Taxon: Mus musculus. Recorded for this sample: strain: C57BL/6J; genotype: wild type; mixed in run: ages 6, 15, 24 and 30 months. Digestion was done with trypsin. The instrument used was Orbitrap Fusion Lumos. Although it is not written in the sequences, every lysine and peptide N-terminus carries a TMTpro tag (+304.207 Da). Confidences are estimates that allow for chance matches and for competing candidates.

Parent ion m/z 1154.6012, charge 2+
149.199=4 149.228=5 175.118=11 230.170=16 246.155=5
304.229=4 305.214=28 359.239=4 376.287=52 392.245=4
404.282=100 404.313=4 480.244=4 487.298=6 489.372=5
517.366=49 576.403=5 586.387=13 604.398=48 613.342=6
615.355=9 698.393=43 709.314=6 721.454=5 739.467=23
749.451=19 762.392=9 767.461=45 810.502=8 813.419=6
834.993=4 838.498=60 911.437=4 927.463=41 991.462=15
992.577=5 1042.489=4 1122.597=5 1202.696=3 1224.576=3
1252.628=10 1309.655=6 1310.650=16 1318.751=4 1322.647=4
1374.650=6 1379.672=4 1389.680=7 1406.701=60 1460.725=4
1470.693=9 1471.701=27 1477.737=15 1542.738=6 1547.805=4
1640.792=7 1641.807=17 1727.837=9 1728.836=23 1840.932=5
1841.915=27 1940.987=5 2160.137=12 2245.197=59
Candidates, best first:
#1 VLSYAPGPLDNDM[Oxidation]QQLAR 0.99
Modifications: oxidation on M13 | Monoisotopic mass: 2307.1854 Da | Mass error: +1.1 ppm | Share of listed intensity explained: 71% | From protein: Sepiapterin reductase (Spr, Q64105) | Species: Mus musculus
Peak assignments: y1 175.118 | y2 246.155 | whole tag 305.214 | y3 359.239 | a1 376.287 | b1 404.282 | PGPLD internal 480.244 | y4 487.298 | a2 489.372 | b2 517.366 | a3 576.403 | b3-H2O 586.387 | b3 604.398 | y5 615.355 | y6-CH4SO 698.393 | a4 739.467 | b4-H2O 749.451 | y6 762.392 | b4 767.461 | a5 810.502 | y7-CH4SO 813.419 | b5 838.498 | y8-CH4SO 927.463 | y8 991.462 | b7 992.577 | y9-CH4SO 1042.489 | parent-CH4SO++ 1122.597 | y11-CH4SO 1252.628 | y12-CH4SO 1309.655 | y13-CH4SO 1406.701 | y13 1470.693 | y14-CH4SO 1477.737 | y15-CH4SO 1640.792 | y16-CH4SO 1727.837